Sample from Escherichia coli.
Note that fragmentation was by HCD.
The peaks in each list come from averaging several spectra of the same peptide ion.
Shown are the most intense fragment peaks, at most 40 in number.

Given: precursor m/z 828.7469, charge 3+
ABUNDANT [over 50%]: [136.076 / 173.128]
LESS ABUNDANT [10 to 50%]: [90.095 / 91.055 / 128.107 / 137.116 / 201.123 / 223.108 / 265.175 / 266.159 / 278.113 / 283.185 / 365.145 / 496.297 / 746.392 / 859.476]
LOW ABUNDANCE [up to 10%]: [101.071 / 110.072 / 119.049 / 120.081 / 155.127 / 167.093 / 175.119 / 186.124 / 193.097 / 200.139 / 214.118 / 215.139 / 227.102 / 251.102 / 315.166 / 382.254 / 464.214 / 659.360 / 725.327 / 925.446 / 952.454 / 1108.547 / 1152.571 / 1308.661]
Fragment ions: 201.123 b2+ +SI | 315.166 b3+ +N | 1152.571 y10-H2O+ | 173.128 a2+ | 365.145 internal-SYN | 464.214 internal-SYNV | 101.071 imm Q | 136.076 imm Y
Match: SINLM(cam)EM(cam)PGLNVGYLSYNVQK
How sure: 40%
Lower-ranked matches: SINLME(cam)M(cam)PGLNVGYLSYNVQK (confidence 5%); SINLM(cam)E(cam)MPGLNVGYLSYNVQK (confidence 5%); something else (confidence 50%)
The site of the modification is ambiguous.